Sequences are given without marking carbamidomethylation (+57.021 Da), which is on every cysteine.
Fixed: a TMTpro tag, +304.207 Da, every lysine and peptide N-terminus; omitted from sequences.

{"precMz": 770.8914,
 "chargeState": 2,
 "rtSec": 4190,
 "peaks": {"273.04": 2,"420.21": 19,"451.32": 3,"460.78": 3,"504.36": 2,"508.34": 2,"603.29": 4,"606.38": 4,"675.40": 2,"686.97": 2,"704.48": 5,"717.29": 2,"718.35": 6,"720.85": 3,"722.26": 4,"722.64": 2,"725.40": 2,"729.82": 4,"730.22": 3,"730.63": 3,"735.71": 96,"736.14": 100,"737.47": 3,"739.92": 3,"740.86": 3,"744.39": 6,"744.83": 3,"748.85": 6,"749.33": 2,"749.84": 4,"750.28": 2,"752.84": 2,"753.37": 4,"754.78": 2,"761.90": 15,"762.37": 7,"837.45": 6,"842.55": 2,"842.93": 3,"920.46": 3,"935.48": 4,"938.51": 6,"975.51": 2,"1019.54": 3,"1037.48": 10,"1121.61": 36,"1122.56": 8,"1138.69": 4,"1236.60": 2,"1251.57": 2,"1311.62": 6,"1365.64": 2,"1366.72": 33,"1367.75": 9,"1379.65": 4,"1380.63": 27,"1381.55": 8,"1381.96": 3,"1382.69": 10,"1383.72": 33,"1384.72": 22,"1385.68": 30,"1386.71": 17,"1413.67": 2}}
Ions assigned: [(504.36, "y4"), (704.48, "y6"), (935.48, "y8"), (1121.61, "y9"), (420.21, "b1"), (606.38, "b2"), (837.45, "b4"), (938.51, "b5"), (1037.48, "b6"), (1138.69, "b7"), (1251.57, "b8"), (1366.72, "b9"), (920.46, "b5-H2O"), (1019.54, "b6-H2O"), (761.90, "p-H2O²⁺"), (1122.56, "y9 isotope"), (1367.75, "b9 isotope")]
Top candidate: DWCATVTLDR 99%
Calculated mass: 1539.7676 Da | Precursor mass error: +0.4 ppm | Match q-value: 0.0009 | Precursor neutral mass: 1539.768 Da | Order not fixed by the main ion series: C3-A4

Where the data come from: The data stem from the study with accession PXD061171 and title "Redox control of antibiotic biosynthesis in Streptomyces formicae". Species sampled: Streptomyces formicae. The protease here was trypsin. Setup: Orbitrap Eclipse, CID. Low-resolution MS/MS; allow 0.5 m/z on fragment masses.